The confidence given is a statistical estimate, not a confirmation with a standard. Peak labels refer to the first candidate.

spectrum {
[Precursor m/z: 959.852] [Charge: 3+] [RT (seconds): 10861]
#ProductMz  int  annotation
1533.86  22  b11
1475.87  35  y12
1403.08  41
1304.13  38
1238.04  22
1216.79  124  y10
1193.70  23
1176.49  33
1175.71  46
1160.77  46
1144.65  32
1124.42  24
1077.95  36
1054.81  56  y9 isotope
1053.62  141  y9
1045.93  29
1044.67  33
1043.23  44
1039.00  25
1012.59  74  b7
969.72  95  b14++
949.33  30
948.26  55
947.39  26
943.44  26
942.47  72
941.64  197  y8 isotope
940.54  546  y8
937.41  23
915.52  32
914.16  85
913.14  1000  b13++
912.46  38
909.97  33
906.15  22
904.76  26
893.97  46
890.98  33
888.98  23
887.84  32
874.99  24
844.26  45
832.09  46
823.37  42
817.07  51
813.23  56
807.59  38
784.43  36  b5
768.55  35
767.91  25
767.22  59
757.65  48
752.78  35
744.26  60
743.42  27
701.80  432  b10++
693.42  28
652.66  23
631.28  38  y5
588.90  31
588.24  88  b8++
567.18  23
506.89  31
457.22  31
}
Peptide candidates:
#1 (tmt)-VAQQQEVYQVMQYIPVIEDIVR | 0.99
PTMs: a TMT 6/10/11-plex tag on the N-terminus
Matched intensity: 61%
Protein: Uncharacterized protein (PAPYR_829, A0ABQ8UW42)
Organism: Paratrimastix pyriformis
Stretches of unproven order: V1-Q5, E6-V7, Q9-V10, P15-I17, E18-R22

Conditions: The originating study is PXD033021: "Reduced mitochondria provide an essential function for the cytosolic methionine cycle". The sample was prepared from Paratrimastix pyriformis. Proteins were digested with trypsin. The instrument in this experiment was Orbitrap Fusion; ions were fragmented by CID. Expect fragment mass errors of up to 0.5 m/z.